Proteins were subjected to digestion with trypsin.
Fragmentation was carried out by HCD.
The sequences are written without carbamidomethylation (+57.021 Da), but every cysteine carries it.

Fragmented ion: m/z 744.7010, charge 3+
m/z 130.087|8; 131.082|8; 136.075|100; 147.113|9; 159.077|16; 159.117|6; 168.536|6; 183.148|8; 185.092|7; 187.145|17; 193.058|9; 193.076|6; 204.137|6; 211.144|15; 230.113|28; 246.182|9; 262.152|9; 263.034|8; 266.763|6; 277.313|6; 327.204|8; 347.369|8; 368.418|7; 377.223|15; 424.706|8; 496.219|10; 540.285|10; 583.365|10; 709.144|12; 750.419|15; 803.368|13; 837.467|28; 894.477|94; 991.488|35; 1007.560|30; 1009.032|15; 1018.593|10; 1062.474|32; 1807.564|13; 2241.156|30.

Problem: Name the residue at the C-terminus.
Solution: K, lysine.

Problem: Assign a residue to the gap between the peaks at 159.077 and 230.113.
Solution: Difference 71.036, in line with alanine (A) (residue mass 71.037).

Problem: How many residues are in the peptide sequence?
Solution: 23 residues long.

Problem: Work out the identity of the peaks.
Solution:
y1	147.113
y2	246.182
y3	377.223
y4	540.285
y6	750.419
y8	894.477
y9	1007.560
b2	159.077
b3	230.113
b10	803.368
b13	1062.474
y1-NH3	130.087
a2	131.082
internal-PI-CO	183.148
internal-SP	185.092
internal-PI	211.144
Y immonium	136.075

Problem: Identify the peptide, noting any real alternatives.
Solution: SAAAGAM[Oxidation]AGVMGAYLGSPIYMVK [very likely, 90%]; or SAAAGAMAGVM[Oxidation]GAYLGSPIYMVK [long shot, 5%]

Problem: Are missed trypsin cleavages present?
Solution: No.